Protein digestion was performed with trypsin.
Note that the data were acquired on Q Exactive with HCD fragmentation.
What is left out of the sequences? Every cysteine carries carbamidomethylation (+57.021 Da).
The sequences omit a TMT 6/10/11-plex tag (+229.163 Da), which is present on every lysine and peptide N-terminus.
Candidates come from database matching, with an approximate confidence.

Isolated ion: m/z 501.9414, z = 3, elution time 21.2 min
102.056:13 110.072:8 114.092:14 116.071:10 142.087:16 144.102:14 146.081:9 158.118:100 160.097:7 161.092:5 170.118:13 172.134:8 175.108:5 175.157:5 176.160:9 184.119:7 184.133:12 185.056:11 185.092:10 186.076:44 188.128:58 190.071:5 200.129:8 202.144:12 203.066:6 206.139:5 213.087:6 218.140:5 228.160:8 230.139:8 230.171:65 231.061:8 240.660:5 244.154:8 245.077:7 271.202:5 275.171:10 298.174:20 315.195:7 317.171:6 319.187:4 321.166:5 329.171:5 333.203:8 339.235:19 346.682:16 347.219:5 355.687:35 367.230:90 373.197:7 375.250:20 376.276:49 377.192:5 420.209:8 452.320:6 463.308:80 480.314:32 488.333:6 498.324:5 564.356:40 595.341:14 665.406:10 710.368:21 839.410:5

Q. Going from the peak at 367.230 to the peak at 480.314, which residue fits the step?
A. Gap: 113.084 | Match: leucine or isoleucine (L/I) | Residue mass: 113.084

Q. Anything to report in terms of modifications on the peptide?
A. Yes. What should be reported: deamidation on N3.

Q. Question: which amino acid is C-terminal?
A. Lysine (K)

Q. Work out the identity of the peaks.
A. y1 = 376.28 | y2 = 463.31 | y3 = 564.36 | y4 = 665.41 | y4++ = 333.20 | b1 = 367.23 | b1++ = 184.12 | b2 = 480.31 | b2++ = 240.66 | b3 = 595.34 | b3++ = 298.17 | b4 = 710.37 | b4++ = 355.69 | b5 = 839.41 | b5++ = 420.21 | b4-H2O++ = 346.68 | a1 = 339.24 | a2 = 452.32 | internal N(deam)D-CO = 203.07 | internal N(deam)D = 231.06 | internal DE = 245.08 | immonium E = 102.06 | immonium H = 110.07 | tag ion = 230.17

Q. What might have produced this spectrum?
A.
1) HLN(deam)DETTSK - very strong

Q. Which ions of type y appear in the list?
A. y1, y2, y3 and y4.

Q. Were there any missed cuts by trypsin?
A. None.

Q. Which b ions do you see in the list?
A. b1, b2, b3, b4 and b5.